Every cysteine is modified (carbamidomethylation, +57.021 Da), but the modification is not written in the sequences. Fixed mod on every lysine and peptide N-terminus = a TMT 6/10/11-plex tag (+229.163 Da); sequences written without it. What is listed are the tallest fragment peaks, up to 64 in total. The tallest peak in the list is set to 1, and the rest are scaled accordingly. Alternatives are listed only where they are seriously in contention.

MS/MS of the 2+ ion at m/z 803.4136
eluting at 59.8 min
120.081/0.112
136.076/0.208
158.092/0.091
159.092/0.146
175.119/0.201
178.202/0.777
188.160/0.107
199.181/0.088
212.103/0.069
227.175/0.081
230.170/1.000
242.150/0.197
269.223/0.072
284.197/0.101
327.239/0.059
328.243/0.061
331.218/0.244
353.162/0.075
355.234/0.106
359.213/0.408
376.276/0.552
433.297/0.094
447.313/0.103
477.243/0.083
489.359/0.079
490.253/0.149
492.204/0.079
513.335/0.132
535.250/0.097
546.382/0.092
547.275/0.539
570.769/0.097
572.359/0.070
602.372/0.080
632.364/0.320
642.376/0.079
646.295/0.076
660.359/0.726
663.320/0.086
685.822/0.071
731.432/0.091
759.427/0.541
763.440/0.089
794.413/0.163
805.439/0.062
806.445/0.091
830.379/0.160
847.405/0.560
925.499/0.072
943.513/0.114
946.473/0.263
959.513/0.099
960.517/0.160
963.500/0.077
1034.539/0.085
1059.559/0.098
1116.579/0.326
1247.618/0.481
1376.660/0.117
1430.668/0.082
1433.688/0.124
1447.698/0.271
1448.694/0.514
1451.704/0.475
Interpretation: EMGIVPSWGGTSR
Chance of being right: 99%
Alternative assignments: n/a
Formula: C67[13C]4H113N18[15N]O21S
Calculated mass: 1604.8184 Da
Precursor error: -3.6 ppm
Explained intensity: 54%
Bond coverage: 8 of 12
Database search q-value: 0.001
Precursor neutral mass: 1604.813 Da
Ion assignments: 175.119 y1, 477.243 y5, 663.320 y6, 847.405 y8, 946.473 y9, 1059.559 y10, 1116.579 y11, 1247.618 y12, 359.213 b1, 490.253 b2, 547.275 b3, 660.359 b4, 759.427 b5, 943.513 b7, 158.092 y1-17, 646.295 y6-17, 830.379 y8-17, 925.499 b7-18, 331.218 a1, 632.364 a4, 731.432 a5, 794.413 prec-18^2, 159.092 imm(W), 230.170 intact tag

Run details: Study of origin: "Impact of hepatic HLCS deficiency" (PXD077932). Sample species: Mus musculus. Proteolysis was carried out with trypsin. Recorded with HCD fragmentation (instrument: Orbitrap Fusion Lumos).